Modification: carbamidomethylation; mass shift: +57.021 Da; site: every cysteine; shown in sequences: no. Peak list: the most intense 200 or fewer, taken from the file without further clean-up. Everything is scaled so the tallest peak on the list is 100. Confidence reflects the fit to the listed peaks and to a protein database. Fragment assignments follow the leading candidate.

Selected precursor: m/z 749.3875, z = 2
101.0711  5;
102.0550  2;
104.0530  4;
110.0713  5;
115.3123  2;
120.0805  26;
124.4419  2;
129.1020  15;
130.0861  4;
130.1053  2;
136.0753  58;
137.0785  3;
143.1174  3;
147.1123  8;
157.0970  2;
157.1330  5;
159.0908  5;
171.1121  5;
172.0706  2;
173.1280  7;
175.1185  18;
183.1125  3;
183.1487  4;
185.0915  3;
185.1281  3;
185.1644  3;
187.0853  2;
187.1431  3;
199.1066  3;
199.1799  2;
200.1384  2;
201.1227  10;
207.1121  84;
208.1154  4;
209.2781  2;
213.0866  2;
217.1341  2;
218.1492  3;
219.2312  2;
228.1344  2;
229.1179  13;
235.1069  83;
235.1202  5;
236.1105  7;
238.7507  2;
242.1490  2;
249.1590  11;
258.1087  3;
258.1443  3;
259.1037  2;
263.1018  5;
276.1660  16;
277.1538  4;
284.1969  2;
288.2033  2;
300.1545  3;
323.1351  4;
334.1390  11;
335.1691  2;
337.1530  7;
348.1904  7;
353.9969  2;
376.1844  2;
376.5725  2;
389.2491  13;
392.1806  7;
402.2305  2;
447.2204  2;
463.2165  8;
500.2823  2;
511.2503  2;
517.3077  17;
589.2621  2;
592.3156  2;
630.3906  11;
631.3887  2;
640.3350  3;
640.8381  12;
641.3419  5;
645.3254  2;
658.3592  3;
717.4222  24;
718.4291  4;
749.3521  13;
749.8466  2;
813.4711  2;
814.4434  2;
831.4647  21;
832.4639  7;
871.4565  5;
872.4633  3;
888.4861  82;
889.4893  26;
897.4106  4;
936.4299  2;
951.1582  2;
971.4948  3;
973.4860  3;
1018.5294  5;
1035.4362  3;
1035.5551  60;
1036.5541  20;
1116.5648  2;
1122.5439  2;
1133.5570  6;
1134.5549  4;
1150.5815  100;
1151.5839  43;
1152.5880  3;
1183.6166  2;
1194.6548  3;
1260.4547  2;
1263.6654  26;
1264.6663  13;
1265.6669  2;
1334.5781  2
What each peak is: 175.1185 y1 +R | 276.1660 y2 +T | 389.2491 y3 +I | 517.3077 y4 +Q | 630.3906 y5 +L | 717.4222 y6 +S | 831.4647 y7 +N | 888.4861 y8 +G | 1035.5551 y9 +F | 1150.5815 y10 +D | 1263.6654 y11 +I | 235.1069 b2 +AY | 348.1904 b3 +I | 463.2165 b4 +D | 500.2823 y4-NH3 | 814.4434 y7-NH3 | 871.4565 y8-NH3 | 1018.5294 y9-NH3 | 1133.5570 y10-NH3 | 207.1121 a2 | 172.0706 int. GN | 173.1280 int. SL-CO | 183.1125 int. SL-H2O | 201.1227 int. SL | 229.1179 int. ID | 242.1490 int. LQ | 249.1590 int. YI-CO | 259.1037 int. GNS | 263.1018 int. DF | 277.1538 int. YI | 376.1844 int. IDF | 392.1806 int. YID | 101.0711 imm Q | 120.0805 imm F | 136.0753 imm Y | 137.0785 imm Y M+1 | 208.1154 a2 M+1 | 236.1105 b2 M+1 | 631.3887 y5 M+1 | 718.4291 y6 M+1 | 832.4639 y7 M+1 | 872.4633 y8-NH3 M+1 | 889.4893 y8 M+1 | 1036.5541 y9 M+1 | 1134.5549 y10-NH3 M+1 | 1151.5839 y10 M+1 | 1152.5880 y10 M+2 | 1264.6663 y11 M+1 | 1265.6669 y11 M+2
Sequence: AYIDFGNSLQITR
Reliability: 99%
Modifications: none
Molecular formula: C67H104N18O21
Mass error: -1.3 ppm
Share of listed intensity explained: 79%
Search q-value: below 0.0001

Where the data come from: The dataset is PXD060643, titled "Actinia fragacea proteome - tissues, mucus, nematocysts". Organism(s): Actinia fragacea. Sample conditions: material: nematocysts; extract: SDT buffer protein extract, trypsin digest. Proteolysis was carried out with trypsin. Acquisition was done on Q Exactive HF.